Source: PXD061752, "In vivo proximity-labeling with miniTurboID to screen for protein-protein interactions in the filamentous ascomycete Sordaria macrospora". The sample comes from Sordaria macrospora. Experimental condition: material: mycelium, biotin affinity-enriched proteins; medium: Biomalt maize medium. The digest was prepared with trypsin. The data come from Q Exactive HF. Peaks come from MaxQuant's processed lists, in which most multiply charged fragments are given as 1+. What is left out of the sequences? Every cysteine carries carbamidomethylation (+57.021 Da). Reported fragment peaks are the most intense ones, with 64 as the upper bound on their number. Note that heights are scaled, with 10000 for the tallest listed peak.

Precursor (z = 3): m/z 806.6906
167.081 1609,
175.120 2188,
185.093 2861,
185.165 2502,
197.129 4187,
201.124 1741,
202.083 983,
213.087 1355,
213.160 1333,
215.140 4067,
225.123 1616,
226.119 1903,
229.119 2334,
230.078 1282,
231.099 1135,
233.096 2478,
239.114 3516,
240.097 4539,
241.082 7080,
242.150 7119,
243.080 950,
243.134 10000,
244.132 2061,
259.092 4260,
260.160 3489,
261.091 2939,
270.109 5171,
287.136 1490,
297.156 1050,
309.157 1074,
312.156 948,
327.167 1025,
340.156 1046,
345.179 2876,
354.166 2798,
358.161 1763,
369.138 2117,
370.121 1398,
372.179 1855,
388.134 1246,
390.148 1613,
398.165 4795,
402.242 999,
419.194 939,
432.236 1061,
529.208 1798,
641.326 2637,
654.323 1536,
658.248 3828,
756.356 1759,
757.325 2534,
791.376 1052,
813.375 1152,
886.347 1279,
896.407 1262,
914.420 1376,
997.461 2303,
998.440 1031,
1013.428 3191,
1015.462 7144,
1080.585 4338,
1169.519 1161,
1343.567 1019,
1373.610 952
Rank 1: KDTPAGAN(deam)GTTPGDQMEVEEEQL
Reliability: fairly confident, 90%
Lower-ranked matches: none
Elemental formula: C98H156N26O43S | Monoisotopic mass: 2417.0540 Da | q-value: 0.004 | Protein match: MPN domain-containing protein (SMACR_01502, A0A8S8ZL55) | Location: 314-336 | Protein's organism: Sordaria macrospora | Precursor neutral mass: 2417.050 Da
Fragment matches: 260.16 y2; 244.13 b2; 345.18 b3; 641.33 b7; 756.36 b8; 813.38 b9; 914.42 b10; 1015.46 b11; 242.15 y2-H2O; 243.13 y2-NH3; 372.18 y3-NH3; 226.12 b2-H2O; 327.17 b3-H2O; 312.16 b7-H2O 2+; 896.41 b10-H2O; 997.46 b11-H2O; 998.44 b11-NH3; 270.11 internal-PGD; 297.16 internal-PAGA; 358.16 internal-EVE; 388.13 internal-EEE; 398.17 internal-PGDQ; 529.21 internal-PGDQM; 658.25 internal-PGDQME